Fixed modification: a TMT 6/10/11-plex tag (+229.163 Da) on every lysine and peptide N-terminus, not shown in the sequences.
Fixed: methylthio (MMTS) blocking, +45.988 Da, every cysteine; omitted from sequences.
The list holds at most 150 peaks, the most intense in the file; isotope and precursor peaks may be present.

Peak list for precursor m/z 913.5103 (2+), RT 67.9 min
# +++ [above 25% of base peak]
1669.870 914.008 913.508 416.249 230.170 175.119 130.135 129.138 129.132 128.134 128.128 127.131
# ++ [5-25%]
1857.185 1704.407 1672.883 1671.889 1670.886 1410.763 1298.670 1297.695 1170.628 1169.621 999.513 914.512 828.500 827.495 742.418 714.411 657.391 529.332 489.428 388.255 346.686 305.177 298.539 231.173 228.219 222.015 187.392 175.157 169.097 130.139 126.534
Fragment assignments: 175.119 (y(1)); 742.418 (y(7)); 999.513 (y(9)); 1169.621 (y(11)); 1410.763 (y(13)); 416.249 (b(1)); 529.332 (b(2)); 657.391 (b(3)); 714.411 (b(4)); 827.495 (b(5)); 388.255 (a(1)); 913.508 (parent++); 169.097 (int(PA)); 230.170 (tag ion); 127.131 (reporter ion); 128.128 (reporter ion); 128.134 (reporter ion); 129.132 (reporter ion); 129.138 (reporter ion); 130.135 (reporter ion); 130.139 (reporter ion); 231.173 (tag ion isotope); 828.500 (b(5) isotope); 914.008 (parent++ isotope); 914.512 (parent++ 2nd isotope); 1170.628 (y(11) isotope)
Top hit: WIQGLQETNPALAR, secure, 99%
Mods: only the fixed ones
Chemical formula: C79[13C]4H133N22[15N]O23
Calculated mass: 1825.0049 Da
Precursor error: +0.6 ppm
Share of listed intensity explained: 83%
Cleavages seen: 7 of 13
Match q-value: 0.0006
Organism: Oryctolagus cuniculus
Neutral mass: 1825.006 Da
Order not fixed by the main ion series: Q6-E7, T8-A13

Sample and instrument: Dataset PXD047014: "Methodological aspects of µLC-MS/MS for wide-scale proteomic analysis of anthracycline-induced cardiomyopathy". Material from Oryctolagus cuniculus was analysed. Conditions of this sample: strain: New Zealand White; material: left ventricular myocardium; tmt channels: daunorubicin-treated and saline control, 3 animals each. The proteins were cleaved with trypsin. The fragmentation method was HCD, and the measurements were made on Q Exactive.